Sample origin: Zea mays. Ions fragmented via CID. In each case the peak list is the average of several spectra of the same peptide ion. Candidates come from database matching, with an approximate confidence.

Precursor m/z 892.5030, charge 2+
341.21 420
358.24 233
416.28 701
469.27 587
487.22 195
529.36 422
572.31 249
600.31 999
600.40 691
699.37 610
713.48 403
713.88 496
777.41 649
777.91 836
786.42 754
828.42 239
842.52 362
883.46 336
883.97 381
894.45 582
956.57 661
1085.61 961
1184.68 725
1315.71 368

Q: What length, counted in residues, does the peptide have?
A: Number of residues: 16.

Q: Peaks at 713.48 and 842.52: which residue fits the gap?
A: Gap 129.04: glutamate (E), residue mass 129.04.

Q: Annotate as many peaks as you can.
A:
| m/z | ion |
|---|---|
| 341.21 | b3 |
| 416.28 | y4 |
| 469.27 | b4 |
| 487.22 | int QQMV |
| 529.36 | y5 |
| 572.31 | a5 |
| 600.31 | b5 |
| 600.40 | y6 |
| 699.37 | b6 |
| 713.48 | y7 |
| 713.88 | y13-NH3^2 |
| 777.41 | y14-H2O^2 |
| 777.91 | y14-NH3^2 |
| 786.42 | y14^2 |
| 828.42 | b7 |
| 842.52 | y8 |
| 883.97 | p-NH3^2 |
| 956.57 | y9 |
| 1085.61 | y10 |
| 1184.68 | y11 |
| 1315.71 | y12 |

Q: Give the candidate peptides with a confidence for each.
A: VIQQMVENEIALGVLK, probability 99%

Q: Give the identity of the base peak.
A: Assignment for m/z 600.31: b5, i.e. the first 5 residues (VIQQM), charge 1+.